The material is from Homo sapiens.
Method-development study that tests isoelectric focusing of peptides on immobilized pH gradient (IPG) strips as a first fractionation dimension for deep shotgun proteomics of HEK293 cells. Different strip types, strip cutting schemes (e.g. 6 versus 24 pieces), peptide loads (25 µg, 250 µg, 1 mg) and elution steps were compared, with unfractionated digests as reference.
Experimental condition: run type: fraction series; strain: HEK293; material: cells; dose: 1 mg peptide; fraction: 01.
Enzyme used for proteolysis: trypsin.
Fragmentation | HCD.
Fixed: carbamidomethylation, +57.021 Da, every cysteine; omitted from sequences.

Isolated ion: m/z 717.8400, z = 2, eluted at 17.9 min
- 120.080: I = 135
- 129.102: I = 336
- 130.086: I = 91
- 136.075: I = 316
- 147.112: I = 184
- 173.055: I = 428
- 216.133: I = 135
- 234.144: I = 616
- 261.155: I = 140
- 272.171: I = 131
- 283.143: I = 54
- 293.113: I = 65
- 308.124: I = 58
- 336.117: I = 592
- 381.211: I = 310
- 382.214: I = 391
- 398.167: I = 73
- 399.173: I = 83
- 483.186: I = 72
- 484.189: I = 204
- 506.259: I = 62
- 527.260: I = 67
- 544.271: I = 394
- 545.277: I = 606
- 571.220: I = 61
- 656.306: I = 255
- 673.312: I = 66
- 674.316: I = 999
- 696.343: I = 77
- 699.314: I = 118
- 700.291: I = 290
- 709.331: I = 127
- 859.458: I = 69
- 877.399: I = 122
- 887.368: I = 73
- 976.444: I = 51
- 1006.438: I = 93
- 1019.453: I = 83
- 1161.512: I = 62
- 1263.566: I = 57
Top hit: [Carbamyl]-KGTVEGFEPADNK
Conf.: firm
Modified residues: carbamylation on the N-terminus
Precursor error: -9.2 ppm
Bond coverage: 7 of 12
Source protein: Signal recognition particle 14 kDa protein (SRP14, P37108)
Residues: 43-55
Species: Homo sapiens
Precursor neutral mass: 1433.665 Da
Fragment matches: F immonium (120.080) | y1-H2O+ (129.102) | y1-NH3+ (130.086) | y1+ (147.112) | y2+ (261.155) | y5+ (544.271) | y6+ (673.312) | precursor-NH3++ (709.331) | y8+ (877.399) | y9+ (1006.438) | y12+ (1263.566)